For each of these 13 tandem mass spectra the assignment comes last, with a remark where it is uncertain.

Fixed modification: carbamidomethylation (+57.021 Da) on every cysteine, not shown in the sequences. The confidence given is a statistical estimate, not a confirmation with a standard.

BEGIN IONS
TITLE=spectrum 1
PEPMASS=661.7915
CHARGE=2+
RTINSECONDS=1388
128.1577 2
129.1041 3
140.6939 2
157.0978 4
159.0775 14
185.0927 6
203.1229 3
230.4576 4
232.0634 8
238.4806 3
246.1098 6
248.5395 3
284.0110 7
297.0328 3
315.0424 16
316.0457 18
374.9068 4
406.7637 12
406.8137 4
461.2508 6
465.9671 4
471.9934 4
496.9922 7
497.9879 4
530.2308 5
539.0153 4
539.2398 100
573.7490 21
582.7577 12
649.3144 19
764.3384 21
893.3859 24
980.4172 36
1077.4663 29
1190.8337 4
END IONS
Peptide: TGSPSEDGMQSAR
Match confidence: 99%
Identified fragments: 461.2508 [y4], 649.3144 [y6], 764.3384 [y7], 893.3859 [y8], 980.4172 [y9], 1077.4663 [y10], 539.2398 [y10++], 582.7577 [y11++], 159.0775 [b2], 246.1098 [b3], 530.2308 [y10-H2O++], 573.7490 [y11-H2O++], 157.0978 [internal SP-CO], 185.0927 [internal SP]

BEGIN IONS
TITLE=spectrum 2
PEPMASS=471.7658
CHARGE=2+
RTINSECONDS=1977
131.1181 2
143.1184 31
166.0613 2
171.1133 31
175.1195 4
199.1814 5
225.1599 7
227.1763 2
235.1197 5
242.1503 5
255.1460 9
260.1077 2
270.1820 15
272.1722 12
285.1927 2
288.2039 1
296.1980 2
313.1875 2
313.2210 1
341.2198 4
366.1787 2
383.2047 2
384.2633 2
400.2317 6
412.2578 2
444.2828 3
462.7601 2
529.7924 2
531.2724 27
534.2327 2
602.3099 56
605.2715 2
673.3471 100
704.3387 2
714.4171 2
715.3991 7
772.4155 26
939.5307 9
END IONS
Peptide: GLVAAMQPR
Match confidence: 99%
Identified fragments: 175.1195 [y1], 272.1722 [y2], 400.2317 [y3], 531.2724 [y4], 602.3099 [y5], 673.3471 [y6], 772.4155 [y7], 171.1133 [b2], 270.1820 [b3], 341.2198 [b4], 412.2578 [b5], 255.1460 [y2-NH3], 383.2047 [y3-NH3], 143.1184 [a2], 384.2633 [a5], 462.7601 [p-H2O++], 242.1503 [internal VAA], 260.1077 [internal MQ]

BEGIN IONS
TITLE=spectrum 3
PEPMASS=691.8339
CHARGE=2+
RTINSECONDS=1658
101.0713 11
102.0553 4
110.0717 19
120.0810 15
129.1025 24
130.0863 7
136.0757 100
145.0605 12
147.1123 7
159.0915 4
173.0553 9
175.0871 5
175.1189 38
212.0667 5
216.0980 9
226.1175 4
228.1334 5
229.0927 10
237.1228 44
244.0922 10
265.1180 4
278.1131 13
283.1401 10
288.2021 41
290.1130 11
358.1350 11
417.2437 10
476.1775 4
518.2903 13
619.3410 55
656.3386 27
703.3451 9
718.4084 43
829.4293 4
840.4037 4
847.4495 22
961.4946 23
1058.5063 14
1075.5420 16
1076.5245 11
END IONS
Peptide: [Carbamyl]-TYNNEVTTEIR
Match confidence: 99%
Identified fragments: 175.1189 [y1], 288.2021 [y2], 417.2437 [y3], 518.2903 [y4], 619.3410 [y5], 718.4084 [y6], 847.4495 [y7], 961.4946 [y8], 1075.5420 [y9], 145.0605 [b1], 1058.5063 [y9-NH3], 290.1130 [b2-H2O], 216.0980 [internal NE-CO], 229.0927 [internal NN], 244.0922 [internal NE], 278.1131 [internal YN], 358.1350 [internal NNE], 102.0553 [E immonium], 136.0757 [Y immonium]

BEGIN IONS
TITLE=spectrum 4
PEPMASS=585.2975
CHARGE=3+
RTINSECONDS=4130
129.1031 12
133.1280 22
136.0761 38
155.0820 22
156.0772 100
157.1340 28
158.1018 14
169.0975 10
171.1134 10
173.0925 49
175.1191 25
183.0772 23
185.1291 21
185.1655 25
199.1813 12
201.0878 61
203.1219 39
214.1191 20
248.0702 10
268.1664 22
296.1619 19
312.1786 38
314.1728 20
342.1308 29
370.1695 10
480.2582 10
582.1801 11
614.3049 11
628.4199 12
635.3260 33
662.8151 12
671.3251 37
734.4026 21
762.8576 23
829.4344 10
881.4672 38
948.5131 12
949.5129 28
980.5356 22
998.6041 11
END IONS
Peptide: EAIVNSCVFVHQTLH
Match confidence: 99%
Identified fragments: 156.0772 [y1], 635.3260 [y5], 734.4026 [y6], 881.4672 [y7], 980.5356 [y8], 671.3251 [y11++], 201.0878 [b2], 314.1728 [b3], 480.2582 [y4-H2O], 662.8151 [y11-NH3++], 183.0772 [b2-H2O], 296.1619 [b3-H2O], 173.0925 [a2], 157.1340 [internal AI-CO], 185.1291 [internal AI], 214.1191 [internal VN], 248.0702 [internal SC]

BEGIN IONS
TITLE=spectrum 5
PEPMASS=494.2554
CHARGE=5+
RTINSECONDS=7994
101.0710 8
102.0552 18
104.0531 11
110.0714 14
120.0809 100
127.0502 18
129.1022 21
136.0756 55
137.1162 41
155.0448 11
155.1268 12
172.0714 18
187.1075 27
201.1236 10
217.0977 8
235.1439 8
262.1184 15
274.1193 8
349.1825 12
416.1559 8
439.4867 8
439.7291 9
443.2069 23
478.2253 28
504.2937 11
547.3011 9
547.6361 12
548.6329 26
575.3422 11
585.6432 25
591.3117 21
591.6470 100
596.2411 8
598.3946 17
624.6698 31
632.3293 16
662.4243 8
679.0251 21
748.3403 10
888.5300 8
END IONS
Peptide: GNFNYVEFTRILKHGAKDKDD
Match confidence: 90%
Identified fragments: 748.3403 [y7], 443.2069 [y8++], 548.6329 [y14+++], 591.6470 [y15+++], 624.6698 [y16+++], 679.0251 [y17+++], 172.0714 [b2], 596.2411 [b5], 155.0448 [b2-NH3], 416.1559 [b4-NH3], 262.1184 [internal NF], 102.0552 [E immonium], 110.0714 [H immonium], 120.0809 [F immonium], 136.0756 [Y immonium]

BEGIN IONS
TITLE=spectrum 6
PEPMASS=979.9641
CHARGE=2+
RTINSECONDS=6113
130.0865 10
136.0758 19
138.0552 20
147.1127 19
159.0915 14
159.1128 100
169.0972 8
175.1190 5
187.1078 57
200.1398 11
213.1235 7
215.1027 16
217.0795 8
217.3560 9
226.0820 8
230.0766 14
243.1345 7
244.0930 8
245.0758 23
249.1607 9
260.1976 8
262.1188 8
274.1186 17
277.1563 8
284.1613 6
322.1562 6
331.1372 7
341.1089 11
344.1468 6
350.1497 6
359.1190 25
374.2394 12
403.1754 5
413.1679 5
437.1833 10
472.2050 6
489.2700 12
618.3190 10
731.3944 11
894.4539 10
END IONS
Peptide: SVVDENFSWYLEDNIK isolated at M+1
Match confidence: 90%
Identified fragments: 147.1127 [y1], 260.1976 [y2], 374.2394 [y3], 489.2700 [y4], 731.3944 [y6], 894.4539 [y7], 187.1078 [b2], 130.0865 [y1-NH3], 169.0972 [b2-H2O], 159.1128 [a2], 215.1027 [internal VD], 226.0820 [internal EN-H2O], 230.0766 [internal DN], 243.1345 [internal LE], 244.0930 [internal EN], 245.0758 [internal DE], 249.1607 [internal YL-CO], 262.1188 [internal NF], 274.1186 [internal SW], 277.1563 [internal YL], 322.1562 [internal WY-CO], 341.1089 [internal DEN-H2O], 344.1468 [internal VDE], 350.1497 [internal WY], 359.1190 [internal DEN], 437.1833 [internal SWY], 472.2050 [internal LEDN], 136.0758 [Y immonium], 159.0915 [W immonium]

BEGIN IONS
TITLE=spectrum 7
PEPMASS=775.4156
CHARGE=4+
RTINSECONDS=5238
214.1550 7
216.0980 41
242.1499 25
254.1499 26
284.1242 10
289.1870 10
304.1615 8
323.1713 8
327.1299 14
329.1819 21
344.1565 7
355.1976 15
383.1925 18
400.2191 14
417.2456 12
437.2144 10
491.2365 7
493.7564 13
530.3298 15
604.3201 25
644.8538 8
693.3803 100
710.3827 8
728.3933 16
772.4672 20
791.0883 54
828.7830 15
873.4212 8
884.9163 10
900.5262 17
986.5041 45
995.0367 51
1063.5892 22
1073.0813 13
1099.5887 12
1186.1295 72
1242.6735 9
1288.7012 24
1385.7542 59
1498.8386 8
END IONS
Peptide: ASLQSQLPEGVPQHQLPPQYQ[Deamidated]KILERL
Match confidence: 85%
Not ruled out: ASLQSQLPEGVPQHQLPPQ[Deamidated]YQKILERL (confidence 5%)
Identified fragments, taking the likeliest candidate: 417.2456 [y3], 530.3298 [y4], 900.5262 [y7], 1063.5892 [y8], 1288.7012 [y10], 644.8538 [y10++], 1385.7542 [y11], 693.3803 [y11++], 1498.8386 [y12], 995.0367 [y16++], 1073.0813 [y18++], 1186.1295 [y20++], 791.0883 [y20+++], 1242.6735 [y21++], 828.7830 [y21+++], 400.2191 [b4], 728.3933 [b7], 254.1499 [b3-H2O], 383.1925 [b4-NH3], 710.3827 [b7-H2O]

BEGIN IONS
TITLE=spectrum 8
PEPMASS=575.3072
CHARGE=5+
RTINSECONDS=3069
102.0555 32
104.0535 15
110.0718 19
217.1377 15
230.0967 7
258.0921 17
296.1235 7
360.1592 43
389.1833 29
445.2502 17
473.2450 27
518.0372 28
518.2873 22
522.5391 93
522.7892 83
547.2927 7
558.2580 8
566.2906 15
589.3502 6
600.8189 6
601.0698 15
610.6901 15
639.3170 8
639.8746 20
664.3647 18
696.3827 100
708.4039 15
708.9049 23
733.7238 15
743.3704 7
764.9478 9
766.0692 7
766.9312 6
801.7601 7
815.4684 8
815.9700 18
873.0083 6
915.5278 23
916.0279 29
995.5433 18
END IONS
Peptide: MLDIPSEPCSLTIHTIQLIQHNRR
Match confidence: 90%
Identified fragments: 589.3502 [y9++], 639.8746 [y10++], 708.4039 [y11++], 764.9478 [y12++], 815.4684 [y13++], 915.5278 [y15++], 610.6901 [y15+++], 995.5433 [y16++], 696.3827 [y17+++], 360.1592 [b3], 473.2450 [b4], 639.3170 [b6-H2O], 217.1377 [a2], 445.2502 [a4], 102.0555 [E immonium], 104.0535 [M immonium], 110.0718 [H immonium], 708.9049 [y11++ isotope], 916.0279 [y15++ isotope]

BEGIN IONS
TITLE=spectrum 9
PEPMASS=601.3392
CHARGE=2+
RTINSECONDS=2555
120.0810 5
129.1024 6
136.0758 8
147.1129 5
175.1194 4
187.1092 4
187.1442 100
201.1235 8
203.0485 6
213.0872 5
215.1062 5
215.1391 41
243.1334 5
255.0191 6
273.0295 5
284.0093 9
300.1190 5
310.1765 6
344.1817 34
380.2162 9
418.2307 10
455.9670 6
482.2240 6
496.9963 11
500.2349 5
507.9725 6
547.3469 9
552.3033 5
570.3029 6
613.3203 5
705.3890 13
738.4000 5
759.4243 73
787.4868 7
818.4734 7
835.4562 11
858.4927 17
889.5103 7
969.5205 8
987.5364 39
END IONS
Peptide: TIEVPDSSILK
Match confidence: 99%
Identified fragments: 147.1129 [y1], 547.3469 [y5], 759.4243 [y7], 380.2162 [y7++], 858.4927 [y8], 987.5364 [y9], 215.1391 [b2], 344.1817 [b3], 129.1024 [y1-H2O], 969.5205 [y9-H2O], 187.1442 [a2], 201.1235 [internal SI], 213.0872 [internal PD], 243.1334 [internal IE], 300.1190 [internal PDS], 500.2349 [internal PDSSI], 613.3203 [internal PDSSIL]

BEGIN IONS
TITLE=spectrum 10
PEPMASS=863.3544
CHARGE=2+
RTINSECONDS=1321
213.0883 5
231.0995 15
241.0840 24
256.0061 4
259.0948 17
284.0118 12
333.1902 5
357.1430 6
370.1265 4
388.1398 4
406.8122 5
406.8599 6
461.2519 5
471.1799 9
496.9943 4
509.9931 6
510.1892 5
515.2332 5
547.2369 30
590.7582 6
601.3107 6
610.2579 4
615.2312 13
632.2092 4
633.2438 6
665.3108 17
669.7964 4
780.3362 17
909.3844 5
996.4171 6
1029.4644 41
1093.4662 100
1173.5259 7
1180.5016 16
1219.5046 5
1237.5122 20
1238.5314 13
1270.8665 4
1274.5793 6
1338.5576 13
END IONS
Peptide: EEETGSPSEDGM[Oxidation]QSAR
Match confidence: 99%
Identified fragments: 333.1902 [y3], 461.2519 [y4], 665.3108 [y6], 780.3362 [y7], 909.3844 [y8], 996.4171 [y9], 1093.4662 [y10], 547.2369 [y10++], 1180.5016 [y11], 590.7582 [y11++], 1237.5122 [y12], 1338.5576 [y13], 669.7964 [y13++], 259.0948 [b2], 388.1398 [b3], 633.2438 [b6], 601.3107 [y6-CH4SO], 1029.4644 [y10-CH4SO], 1173.5259 [y12-CH4SO], 1219.5046 [y12-H2O], 610.2579 [y12-H2O++], 1274.5793 [y13-CH4SO], 241.0840 [b2-H2O], 370.1265 [b3-H2O], 471.1799 [b4-H2O], 615.2312 [b6-H2O], 231.0995 [a2]

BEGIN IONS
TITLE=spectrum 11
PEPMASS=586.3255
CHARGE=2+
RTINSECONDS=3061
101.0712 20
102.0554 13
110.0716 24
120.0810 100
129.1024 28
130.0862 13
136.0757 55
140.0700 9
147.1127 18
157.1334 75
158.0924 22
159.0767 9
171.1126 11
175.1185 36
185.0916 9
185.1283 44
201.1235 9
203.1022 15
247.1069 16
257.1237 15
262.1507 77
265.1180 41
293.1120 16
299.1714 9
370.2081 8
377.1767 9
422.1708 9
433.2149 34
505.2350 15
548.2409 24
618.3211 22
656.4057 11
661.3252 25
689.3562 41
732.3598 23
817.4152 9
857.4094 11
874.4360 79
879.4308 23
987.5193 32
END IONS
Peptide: ALLGQALQDSR
Match confidence: 99%
Identified fragments: 175.1185 [y1], 262.1507 [y2], 377.1767 [y3], 505.2350 [y4], 618.3211 [y5], 689.3562 [y6], 817.4152 [y7], 874.4360 [y8], 987.5193 [y9], 185.1283 [b2], 158.0924 [y1-NH3], 857.4094 [y8-NH3], 157.1334 [a2], 171.1126 [internal LG], 257.1237 [internal GQA], 299.1714 [internal LGQ], 370.2081 [internal LGQA], 101.0712 [Q immonium]
Probable second peptide in the scan: EYFAIDNSGR (2+), giving 293.1120 [b2], 433.2149 [y4], 548.2409 [y5], 661.3252 [y6], 732.3598 [y7], 879.4308 [y8]

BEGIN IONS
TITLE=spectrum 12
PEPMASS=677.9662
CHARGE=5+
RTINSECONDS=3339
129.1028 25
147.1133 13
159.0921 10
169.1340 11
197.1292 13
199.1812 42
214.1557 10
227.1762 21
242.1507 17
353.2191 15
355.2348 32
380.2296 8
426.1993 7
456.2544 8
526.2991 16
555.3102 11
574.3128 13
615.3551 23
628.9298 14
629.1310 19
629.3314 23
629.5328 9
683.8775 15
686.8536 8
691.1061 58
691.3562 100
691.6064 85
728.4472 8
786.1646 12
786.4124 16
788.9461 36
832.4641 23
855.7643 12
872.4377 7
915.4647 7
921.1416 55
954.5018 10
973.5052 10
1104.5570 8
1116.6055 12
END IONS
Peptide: LLQLGVPVNDKDDAGWSPLHIAASAGRDEIVK isolated at M+1
Match confidence: 75%
Not ruled out: LLQLGVPVN[Deamidated]DKDDAGWSPLHIAASAGRDEIVK (confidence 15%)
Identified fragments, taking the likeliest candidate: 147.1133 [y1], 1116.6055 [y11], 683.8775 [y13++], 456.2544 [y13+++], 788.9461 [y15++], 526.2991 [y15+++], 832.4641 [y16++], 555.3102 [y16+++], 1104.5570 [y21++], 855.7643 [y24+++], 921.1416 [y26+++], 227.1762 [b2], 355.2348 [b3], 129.1028 [y1-H2O], 199.1812 [a2], 353.2191 [internal GVPV], 426.1993 [internal PVND], 159.0921 [W immonium]

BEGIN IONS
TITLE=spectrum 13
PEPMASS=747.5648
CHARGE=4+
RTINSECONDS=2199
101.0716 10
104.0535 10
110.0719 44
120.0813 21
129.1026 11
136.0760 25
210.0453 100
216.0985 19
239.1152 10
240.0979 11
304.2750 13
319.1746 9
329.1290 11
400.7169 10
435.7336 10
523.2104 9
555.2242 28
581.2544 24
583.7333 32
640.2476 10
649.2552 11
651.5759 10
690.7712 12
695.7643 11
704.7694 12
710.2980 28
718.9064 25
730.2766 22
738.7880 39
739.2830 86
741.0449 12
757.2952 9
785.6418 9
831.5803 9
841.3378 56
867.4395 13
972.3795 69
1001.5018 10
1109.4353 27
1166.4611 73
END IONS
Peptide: [Acetyl]-ALTHHPAAMSNGNMNTMGHMMEMMGSR
Match confidence: 90%
Identified fragments: 319.1746 [y3], 581.2544 [y5], 710.2980 [y6], 841.3378 [y7], 972.3795 [y8], 1109.4353 [y9], 555.2242 [y9++], 1166.4611 [y10], 583.7333 [y10++], 649.2552 [y11++], 640.2476 [y11-H2O++], 690.7712 [y12-H2O++], 216.0985 [internal NT], 239.1152 [internal TH], 104.0535 [M immonium], 110.0719 [H immonium]

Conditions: In terms of species, the sample is from Homo sapiens. Fragmented using HCD.